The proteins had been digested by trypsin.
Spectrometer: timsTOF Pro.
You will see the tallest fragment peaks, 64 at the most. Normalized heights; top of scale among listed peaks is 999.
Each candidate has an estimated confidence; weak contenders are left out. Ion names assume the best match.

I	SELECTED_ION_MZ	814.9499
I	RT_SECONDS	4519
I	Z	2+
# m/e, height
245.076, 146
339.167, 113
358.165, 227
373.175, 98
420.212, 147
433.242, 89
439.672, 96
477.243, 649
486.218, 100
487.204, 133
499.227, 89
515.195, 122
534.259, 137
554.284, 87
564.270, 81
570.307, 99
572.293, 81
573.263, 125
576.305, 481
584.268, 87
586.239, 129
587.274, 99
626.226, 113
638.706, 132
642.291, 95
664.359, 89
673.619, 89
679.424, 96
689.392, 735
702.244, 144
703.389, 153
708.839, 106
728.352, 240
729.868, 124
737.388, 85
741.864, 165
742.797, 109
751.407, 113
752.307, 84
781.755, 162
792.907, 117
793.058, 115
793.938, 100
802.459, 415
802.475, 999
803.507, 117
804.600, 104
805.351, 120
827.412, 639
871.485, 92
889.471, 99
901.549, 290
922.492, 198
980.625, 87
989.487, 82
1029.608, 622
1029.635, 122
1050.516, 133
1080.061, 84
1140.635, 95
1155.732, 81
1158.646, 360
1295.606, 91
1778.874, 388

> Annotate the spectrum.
[(802.475, "y8"), (689.392, "y7"), (477.243, "y5"), (827.412, "b7"), (1029.608, "y10"), (576.305, "y6"), (1158.646, "y11"), (901.549, "y9"), (728.352, "b6"), (358.165, "b3"), (922.492, "b8-H2O"), (420.212, "y4"), (245.076, "internal-DE"), (487.204, "internal-DEIE"), (1140.635, "y11-H2O")]

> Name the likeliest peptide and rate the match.
- LDEIEQVILVGGSTR, 99%